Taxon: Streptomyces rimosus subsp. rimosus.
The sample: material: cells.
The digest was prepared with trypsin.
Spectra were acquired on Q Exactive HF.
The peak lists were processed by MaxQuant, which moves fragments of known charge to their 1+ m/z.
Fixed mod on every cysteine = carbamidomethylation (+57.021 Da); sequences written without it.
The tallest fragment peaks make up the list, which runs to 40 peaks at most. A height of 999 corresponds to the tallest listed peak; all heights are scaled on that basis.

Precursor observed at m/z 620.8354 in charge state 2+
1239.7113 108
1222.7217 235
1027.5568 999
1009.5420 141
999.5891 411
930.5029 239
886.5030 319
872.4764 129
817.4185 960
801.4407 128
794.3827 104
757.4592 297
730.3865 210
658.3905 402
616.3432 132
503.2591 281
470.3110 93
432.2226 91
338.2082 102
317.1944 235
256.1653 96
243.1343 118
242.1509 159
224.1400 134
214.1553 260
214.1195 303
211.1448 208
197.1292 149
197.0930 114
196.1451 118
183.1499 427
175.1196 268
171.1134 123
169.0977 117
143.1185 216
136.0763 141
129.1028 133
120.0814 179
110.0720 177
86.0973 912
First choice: VNPLSNLADAAR
How sure: almost certain
Formula: C52H89N17O18
Calculated mass: 1239.6571 Da
Precursor error: -0.7 ppm
Intensity explained: 55%
Cleavages seen: 9 of 11
Protein: Transport permease protein (drrB6, A0ABY3Z862)
Residues: 230-241
Assignments: y1 +R = 175.1196; y3 +AA = 317.1944; y4 +D = 432.2226; y5 +A = 503.2591; y6 +L = 616.3432; y7 +N = 730.3865; y8 +S = 817.4185; y9 +L = 930.5029; y10 +P = 1027.5568; b2 +VN = 214.1195; y10-H2O = 1009.5420; b2-NH3 = 197.0930; internal PL-CO = 183.1499; internal PL = 211.1448; imm(L/I) = 86.0973